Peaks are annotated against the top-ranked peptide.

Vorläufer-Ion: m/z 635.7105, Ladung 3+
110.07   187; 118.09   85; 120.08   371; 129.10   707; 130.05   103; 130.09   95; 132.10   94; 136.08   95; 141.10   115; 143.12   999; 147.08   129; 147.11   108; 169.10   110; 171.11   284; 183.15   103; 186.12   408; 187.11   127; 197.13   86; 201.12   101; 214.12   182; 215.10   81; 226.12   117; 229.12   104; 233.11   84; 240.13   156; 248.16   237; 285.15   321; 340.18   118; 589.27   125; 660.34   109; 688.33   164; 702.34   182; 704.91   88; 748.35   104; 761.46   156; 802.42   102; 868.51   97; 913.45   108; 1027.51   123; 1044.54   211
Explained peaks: 147.11 y1 | 248.16 y2 | 704.91 y12 2+ | 761.46 y13 2+ | 171.11 b2 | 285.15 b3 | 129.10 y1-H2O | 130.09 y1-NH3 | 1044.54 b10-NH3 | 143.12 a2 | 110.07 immonium H
Suggested sequence: GINVLDVVNHEKLLITK - 90%
Modified residues: none
Mass error: +0.1 ppm
Bonds covered: 6 of 16
Source protein: Large ribosomal subunit protein uL4 (rplD, P42921)
Position in protein: 180-196
Protein's organism: Bacillus subtilis
Observed mass: 1904.110 Da
Peptide ends: one end was not made by the enzyme

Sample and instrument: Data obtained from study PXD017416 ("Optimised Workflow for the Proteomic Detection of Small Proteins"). Sample species: Bacillus subtilis subsp. subtilis str. 168. Experimental condition: strain: 168 trp+; material: cells (intracellular proteins); extract: Lys-C digest; method: Q Exactive, HCD. Fragmentation technique: HCD.